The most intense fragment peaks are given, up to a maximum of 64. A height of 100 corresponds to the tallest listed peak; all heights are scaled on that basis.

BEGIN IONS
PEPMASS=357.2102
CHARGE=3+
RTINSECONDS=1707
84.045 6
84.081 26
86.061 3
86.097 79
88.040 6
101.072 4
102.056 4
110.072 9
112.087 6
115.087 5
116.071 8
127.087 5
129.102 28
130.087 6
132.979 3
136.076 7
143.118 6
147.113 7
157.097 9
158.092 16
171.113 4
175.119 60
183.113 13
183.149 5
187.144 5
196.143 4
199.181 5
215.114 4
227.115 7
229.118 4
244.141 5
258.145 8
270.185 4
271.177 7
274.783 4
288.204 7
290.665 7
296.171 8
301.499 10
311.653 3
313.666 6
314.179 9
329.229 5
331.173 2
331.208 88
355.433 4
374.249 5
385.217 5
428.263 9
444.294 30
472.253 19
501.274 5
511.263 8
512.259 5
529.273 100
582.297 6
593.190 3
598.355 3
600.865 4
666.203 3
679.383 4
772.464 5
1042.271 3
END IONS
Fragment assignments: 175.119 -> y1 +R, 331.208 -> y3 +GV, 444.294 -> y4 +I, 271.177 -> y5^2 +P, 244.141 -> b2 +SR, 472.253 -> b4 +LD, 529.273 -> b5 +G, 313.666 -> b6^2 +P, 158.092 -> y1-NH3, 314.179 -> y3-NH3, 227.115 -> b2-NH3, 511.263 -> b5-H2O, 329.229 -> a3, 129.102 -> internal-GV-CO, 143.118 -> internal-IG-CO, 157.097 -> internal-GV, 171.113 -> internal-IG, 229.118 -> internal-LD, 385.217 -> internal-RLD, 86.097 -> Imm-L/I, 88.040 -> Imm-D, 112.087 -> Imm-R-NH3
Call: SRLDGPIGVR
Probability: 0.99
Other candidates: none close
PTMs: none; Chemical formula: C45H80N16O14; Intensity explained: 68%; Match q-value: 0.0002; Protein's organism: Streptomyces peucetius; Observed mass: 1068.609 Da

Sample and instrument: The sample material stems from Streptomyces peucetius subsp. caesius. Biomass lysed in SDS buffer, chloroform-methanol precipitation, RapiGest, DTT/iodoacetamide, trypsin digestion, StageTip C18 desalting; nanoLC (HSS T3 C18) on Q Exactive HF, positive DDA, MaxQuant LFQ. Proteins were proteolysed with trypsin. Fragmentation by HCD; spectra measured on Q Exactive HF.